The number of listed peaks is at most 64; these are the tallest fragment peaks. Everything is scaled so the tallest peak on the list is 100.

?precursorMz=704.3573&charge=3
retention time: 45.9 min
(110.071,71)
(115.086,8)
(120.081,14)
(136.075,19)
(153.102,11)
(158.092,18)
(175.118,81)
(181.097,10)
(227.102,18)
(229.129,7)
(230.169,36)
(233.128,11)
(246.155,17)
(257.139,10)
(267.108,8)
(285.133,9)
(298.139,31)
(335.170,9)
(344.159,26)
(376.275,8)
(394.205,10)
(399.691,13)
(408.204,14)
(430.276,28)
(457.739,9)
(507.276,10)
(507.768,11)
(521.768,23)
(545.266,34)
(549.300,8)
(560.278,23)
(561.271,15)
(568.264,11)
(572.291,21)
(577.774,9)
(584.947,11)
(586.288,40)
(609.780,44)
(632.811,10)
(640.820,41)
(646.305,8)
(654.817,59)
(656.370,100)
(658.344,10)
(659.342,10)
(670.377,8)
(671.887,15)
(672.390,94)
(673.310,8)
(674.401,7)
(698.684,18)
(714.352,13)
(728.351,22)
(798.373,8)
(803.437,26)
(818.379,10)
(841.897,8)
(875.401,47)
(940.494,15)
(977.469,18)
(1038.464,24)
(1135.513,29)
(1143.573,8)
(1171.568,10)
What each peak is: imm. H 110.071 | imm. F 120.081 | y1-NH3+ 158.092 | y1+ 175.118 | internal PE 227.102 | y2-NH3+ 229.129 | tag ion 230.169 | y2+ 246.155 | internal HF-CO 257.139 | internal HE 267.108 | internal HF 285.133 | internal PEA 298.139 | b3-NH3++ 335.170 | b4-NH3++ 399.691 | b4++ 408.204 | y4+ 430.276 | b5++ 457.739 | b6++ 521.768 | b2+ 549.300 | b7-NH3++ 577.774 | b7++ 586.288 | b8-NH3++ 646.305 | b8++ 654.817 | y6+ 656.370 | precursor-NH3+++ 698.684 | b9++ 728.351 | b4-NH3+ 798.373 | y7+ 803.437 | y8+ 940.494 | a7+ 1143.573 | b7+ 1171.568
Suggested sequence: (tmt)-M(diox)RHEVQEHFPEALAR
Assignment confidence: 0.90
Mods: a TMT 6/10/11-plex tag on the N-terminus and dioxidation on M1 | Error: -3.8 ppm | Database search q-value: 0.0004

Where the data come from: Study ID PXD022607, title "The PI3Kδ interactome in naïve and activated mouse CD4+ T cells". The specimen is from Mus musculus. Sample conditions: material: CD4+ T cell blasts; extract: streptavidin affinity purification; mixed: p110δ-AviTag vs control pull-down, unstimulated vs TCR-stimulated. enzyme=trypsin. Instrument: Q Exactive Plus (fragmentation by HCD).